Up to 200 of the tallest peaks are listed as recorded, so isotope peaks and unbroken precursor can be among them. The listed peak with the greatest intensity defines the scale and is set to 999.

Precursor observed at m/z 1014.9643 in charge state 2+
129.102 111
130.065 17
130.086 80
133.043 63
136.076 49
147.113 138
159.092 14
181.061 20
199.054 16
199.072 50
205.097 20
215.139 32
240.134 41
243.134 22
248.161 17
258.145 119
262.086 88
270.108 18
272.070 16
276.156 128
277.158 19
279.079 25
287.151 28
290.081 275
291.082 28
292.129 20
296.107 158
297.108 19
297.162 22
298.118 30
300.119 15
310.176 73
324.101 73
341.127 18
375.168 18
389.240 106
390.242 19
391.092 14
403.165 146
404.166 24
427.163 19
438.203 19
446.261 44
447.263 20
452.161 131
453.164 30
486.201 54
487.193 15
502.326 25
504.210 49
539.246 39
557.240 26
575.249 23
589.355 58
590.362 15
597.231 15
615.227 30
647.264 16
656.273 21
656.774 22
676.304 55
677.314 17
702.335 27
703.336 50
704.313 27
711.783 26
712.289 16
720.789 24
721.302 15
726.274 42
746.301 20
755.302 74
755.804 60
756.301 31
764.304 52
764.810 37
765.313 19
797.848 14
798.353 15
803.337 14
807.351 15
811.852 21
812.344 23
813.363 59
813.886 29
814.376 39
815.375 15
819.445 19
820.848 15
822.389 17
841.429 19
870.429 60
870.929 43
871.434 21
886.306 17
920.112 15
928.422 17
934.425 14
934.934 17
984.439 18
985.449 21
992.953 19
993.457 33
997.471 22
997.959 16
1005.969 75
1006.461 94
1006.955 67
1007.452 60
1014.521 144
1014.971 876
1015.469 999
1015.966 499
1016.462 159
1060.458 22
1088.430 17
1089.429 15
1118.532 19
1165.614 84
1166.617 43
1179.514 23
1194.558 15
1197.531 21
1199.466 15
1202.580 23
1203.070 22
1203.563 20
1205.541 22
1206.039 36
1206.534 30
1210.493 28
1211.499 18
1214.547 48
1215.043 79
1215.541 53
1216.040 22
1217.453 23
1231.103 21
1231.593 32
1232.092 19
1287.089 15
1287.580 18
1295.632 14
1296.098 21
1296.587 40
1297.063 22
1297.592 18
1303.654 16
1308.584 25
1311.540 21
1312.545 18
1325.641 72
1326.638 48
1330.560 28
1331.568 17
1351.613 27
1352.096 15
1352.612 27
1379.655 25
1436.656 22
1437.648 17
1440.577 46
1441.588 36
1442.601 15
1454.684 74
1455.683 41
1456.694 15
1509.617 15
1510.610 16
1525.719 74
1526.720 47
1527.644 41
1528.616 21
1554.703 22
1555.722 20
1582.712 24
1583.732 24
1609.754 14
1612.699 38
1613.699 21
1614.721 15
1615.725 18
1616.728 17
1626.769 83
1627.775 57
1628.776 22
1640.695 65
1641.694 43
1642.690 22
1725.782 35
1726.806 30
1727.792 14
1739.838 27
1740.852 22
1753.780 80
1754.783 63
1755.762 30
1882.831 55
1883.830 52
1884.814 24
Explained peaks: 129.10 is y1-H2O, 130.09 is y1-NH3, 133.04 is a1, 147.11 is y1, 215.14 is internal LT, 243.13 is internal EL, 258.15 is y2-H2O, 262.09 is a2, 272.07 is b2-H2O, 276.16 is y2, 277.16 is y2 iso1, 290.08 is b2, 291.08 is b2 iso1, 375.17 is a3, 389.24 is y3, 390.24 is y3 iso1, 403.17 is b3, 404.17 is b3 iso1, 486.20 is b4-H2O, 502.33 is y4, 504.21 is b4, 557.24 is b5-H2O, 575.25 is b5, 589.36 is y5, 590.36 is y5 iso1, 726.27 is b6, 813.89 is y14++, 819.45 is y7, 870.43 is y15++, 870.93 is y15++ iso1, 871.43 is y15++ iso2, 886.31 is b7, 1005.97 is p-H2O++, 1014.97 is p++, 1015.47 is p++ iso1, 1015.97 is p++ iso2, 1016.46 is p++ iso3, 1210.49 is b10, 1211.50 is b10 iso1, 1303.65 is y11, 1311.54 is b11, 1312.55 is b11 iso1, 1440.58 is b12, 1441.59 is b12 iso1, 1442.60 is b12 iso2, 1454.68 is y12, 1455.68 is y12 iso1, 1456.69 is y12 iso2, 1525.72 is y13, 1526.72 is y13 iso1, 1609.75 is y14-NH3, 1612.70 is a14, 1613.70 is a14 iso1, 1626.77 is y14, 1627.78 is y14 iso1, 1628.78 is y14 iso2, 1640.70 is b14, 1641.69 is b14 iso1, 1642.69 is b14 iso2, 1725.78 is a15, 1739.84 is y15, 1740.85 is y15 iso1, 1753.78 is b15, 1754.78 is b15 iso1, 1882.83 is b16, 1883.83 is b16 iso1
Suggested sequence: C(cam)ELTAEC(cam)PNLTESLLEK plus a sodium ion in place of a proton (+21.982 Da), site not determined
Estimated probability: 90%
Other contenders: none
Organism: Bos taurus
Precursor neutral mass: 2027.914 Da

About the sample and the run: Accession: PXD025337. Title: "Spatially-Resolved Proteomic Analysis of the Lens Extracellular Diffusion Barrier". Sample organism: Bos taurus. The study characterises proteins that may form the extracellular diffusion barrier in the bovine lens. Three regions of the lens cortex, defined by dye penetration, were isolated by laser capture microdissection. Soluble and insoluble protein fractions from each region were compared by quantitative proteomics. Recorded for this sample: material: lens cortex (laser capture microdissected). Proteolytic enzyme: trypsin. The measurements used Q Exactive Plus as the mass spectrometer and HCD for fragmentation.